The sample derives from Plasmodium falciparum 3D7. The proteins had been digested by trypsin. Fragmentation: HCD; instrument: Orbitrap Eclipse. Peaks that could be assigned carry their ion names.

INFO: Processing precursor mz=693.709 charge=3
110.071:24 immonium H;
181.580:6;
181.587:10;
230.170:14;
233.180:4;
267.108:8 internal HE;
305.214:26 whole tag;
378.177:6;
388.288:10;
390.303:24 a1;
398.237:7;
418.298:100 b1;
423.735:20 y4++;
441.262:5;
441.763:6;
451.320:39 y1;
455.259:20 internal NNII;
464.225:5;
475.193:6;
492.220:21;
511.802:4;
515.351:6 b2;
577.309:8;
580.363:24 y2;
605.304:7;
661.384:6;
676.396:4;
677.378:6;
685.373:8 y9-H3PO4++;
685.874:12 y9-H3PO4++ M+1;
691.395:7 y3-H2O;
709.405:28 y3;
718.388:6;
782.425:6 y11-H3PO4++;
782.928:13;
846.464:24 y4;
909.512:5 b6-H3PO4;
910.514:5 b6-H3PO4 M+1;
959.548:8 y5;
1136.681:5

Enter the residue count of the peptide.
Peptide length = 12 residues.

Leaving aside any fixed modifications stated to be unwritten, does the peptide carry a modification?
Yes; a TMTpro tag on the N-terminus, phosphorylation on S4 and a TMTpro tag on K12.

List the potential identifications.
(+304.21)-LPPS(+79.97)NNIIHEEK(+304.21)
Chance of being right: 99%

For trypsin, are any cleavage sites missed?
Missed cleavages: none.

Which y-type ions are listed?
y1, y2, y3, y4 and y5.

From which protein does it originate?
DNA endonuclease activator Ctp1 C-terminal domain-containing protein (PF3D7_1031300, Q8IJ92), residues 575 to 586.